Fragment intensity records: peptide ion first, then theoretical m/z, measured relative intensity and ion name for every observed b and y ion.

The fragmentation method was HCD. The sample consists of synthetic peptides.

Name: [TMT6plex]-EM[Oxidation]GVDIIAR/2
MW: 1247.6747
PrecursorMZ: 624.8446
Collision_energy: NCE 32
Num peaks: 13
175.12 519 y1+
246.16 50 y2+
359.21 220 b1+
472.32 999 y4+
506.25 30 b2+
587.35 50 y5+
662.34 40 b4+
686.42 20 y6+
743.44 160 y7+
777.37 450 b5+
890.45 240 b6+
1003.53 100 b7+
1074.57 80 b8+

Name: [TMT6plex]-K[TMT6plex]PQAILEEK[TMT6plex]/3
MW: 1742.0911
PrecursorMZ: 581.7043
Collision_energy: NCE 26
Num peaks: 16
294.22 444 b1++
376.28 222 y1+
406.77 111 b3++
442.29 444 b4++
498.83 999 b5++
505.32 333 y2+
555.38 777 b6++
578.84 333 y8++
587.43 333 b1+
619.90 333 b7++
634.36 555 y3+
684.42 222 b8++
747.45 555 y4+
860.53 222 y5+
931.57 111 y6+
1156.68 222 y8+

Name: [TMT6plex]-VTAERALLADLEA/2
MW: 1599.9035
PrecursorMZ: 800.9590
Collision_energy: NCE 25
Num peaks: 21
219.10 20 y2+
329.24 90 b1+
332.18 20 y3+
430.29 10 b2+
447.21 20 y4+
485.80 30 b7++
501.32 10 b3+
518.25 10 y5+
542.34 50 b8++
577.86 80 b9++
630.37 30 b4+
635.37 999 b10++
691.91 280 b11++
756.44 709 b12++
786.47 20 b5+
970.59 20 b7+
1083.67 20 b8+
1154.71 20 b9+
1269.74 20 b10+
1272.68 40 y12+
1382.82 10 b11+

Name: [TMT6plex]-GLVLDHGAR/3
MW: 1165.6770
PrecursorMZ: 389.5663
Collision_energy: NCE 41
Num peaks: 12
175.12 649 y1+
220.62 140 y4++
246.16 70 y2+
287.19 599 b1+
303.18 450 y3+
400.28 999 b2+
440.24 380 y4+
499.34 370 b3+
555.26 80 y5+
612.43 50 b4+
668.35 30 y6+
727.46 60 b5+